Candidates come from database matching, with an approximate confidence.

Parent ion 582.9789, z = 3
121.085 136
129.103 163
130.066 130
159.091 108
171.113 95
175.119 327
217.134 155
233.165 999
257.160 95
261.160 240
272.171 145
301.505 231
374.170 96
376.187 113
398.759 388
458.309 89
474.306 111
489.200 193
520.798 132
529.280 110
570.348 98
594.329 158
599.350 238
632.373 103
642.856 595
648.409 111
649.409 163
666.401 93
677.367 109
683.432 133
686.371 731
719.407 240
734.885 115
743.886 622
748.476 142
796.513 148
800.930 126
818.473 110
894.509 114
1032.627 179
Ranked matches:
- FLDSPFEDILAARPR [99%]
Chemical formula: C80H123N21O23
Share of listed intensity explained: 66%
Backbone bonds with an ion: 10 of 14
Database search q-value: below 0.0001
Organism: Streptomyces peucetius
Annotation: 175.119 = y1, 233.165 = a2, 261.160 = b2, 272.171 = y2, 374.170 = internal PFE, 376.187 = b3, 398.759 = y7²⁺, 489.200 = internal PFED, 520.798 = y9²⁺, 570.348 = y5, 594.329 = y10²⁺, 642.856 = y11²⁺, 666.401 = y6-NH3, 677.367 = y12-H2O²⁺, 683.432 = y6, 686.371 = y12²⁺, 734.885 = y13-H2O²⁺, 743.886 = y13²⁺, 796.513 = y7, 894.509 = y8-NH3

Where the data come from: Derived from Streptomyces peucetius subsp. caesius. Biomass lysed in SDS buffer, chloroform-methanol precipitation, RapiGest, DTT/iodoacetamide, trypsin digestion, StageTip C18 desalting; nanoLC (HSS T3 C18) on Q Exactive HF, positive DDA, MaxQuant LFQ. Protein cleavage by trypsin. Instrument: Q Exactive HF; fragmentation: HCD.